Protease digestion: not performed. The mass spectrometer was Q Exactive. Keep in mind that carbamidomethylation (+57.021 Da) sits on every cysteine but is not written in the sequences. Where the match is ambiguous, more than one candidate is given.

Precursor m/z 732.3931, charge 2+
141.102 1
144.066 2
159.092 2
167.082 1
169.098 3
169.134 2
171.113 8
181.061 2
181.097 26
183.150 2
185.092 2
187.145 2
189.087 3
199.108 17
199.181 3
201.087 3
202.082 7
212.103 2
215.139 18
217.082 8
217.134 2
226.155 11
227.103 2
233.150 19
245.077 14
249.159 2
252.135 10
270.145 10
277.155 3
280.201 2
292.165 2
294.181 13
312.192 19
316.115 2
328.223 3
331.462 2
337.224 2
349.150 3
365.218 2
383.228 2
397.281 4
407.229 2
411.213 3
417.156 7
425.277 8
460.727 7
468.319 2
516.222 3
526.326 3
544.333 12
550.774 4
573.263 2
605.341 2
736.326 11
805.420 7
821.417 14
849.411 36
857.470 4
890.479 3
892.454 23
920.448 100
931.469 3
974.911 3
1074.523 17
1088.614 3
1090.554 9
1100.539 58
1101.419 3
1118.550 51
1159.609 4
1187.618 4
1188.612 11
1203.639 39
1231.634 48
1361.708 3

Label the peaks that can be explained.
233.15 (y2 +LT), 544.33 (y5 +PTI), 245.08 (b2 +DE), 316.12 (b3 +A), 573.26 (b5 +TR), 736.33 (b6 +Y), 849.41 (b7 +L), 920.45 (b8 +A), 460.73 (b8++), 1118.55 (b10 +PT), 1231.63 (b11 +I), 215.14 (y2-H2O), 328.22 (y3-H2O), 526.33 (y5-H2O), 1100.54 (b10-H2O), 550.77 (b10-H2O++), 217.08 (a2), 821.42 (a7), 892.45 (a8), 1090.55 (a10), 1203.64 (a11), 141.10 (internal AP-CO), 169.10 (internal AP), 171.11 (internal PT-CO), 181.10 (internal PT-H2O), 199.11 (internal PT), 201.09 (internal EA), 249.16 (internal YL-CO), 252.14 (internal APT-H2O), 270.15 (internal APT), 277.16 (internal YL), 294.18 (internal PTI-H2O), 312.19 (internal PTI), 383.23 (internal LAPT), 425.28 (internal PTIL)

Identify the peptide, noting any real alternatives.
DEATRYLAPTILT (0.99)

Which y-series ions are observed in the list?
y2 and y5.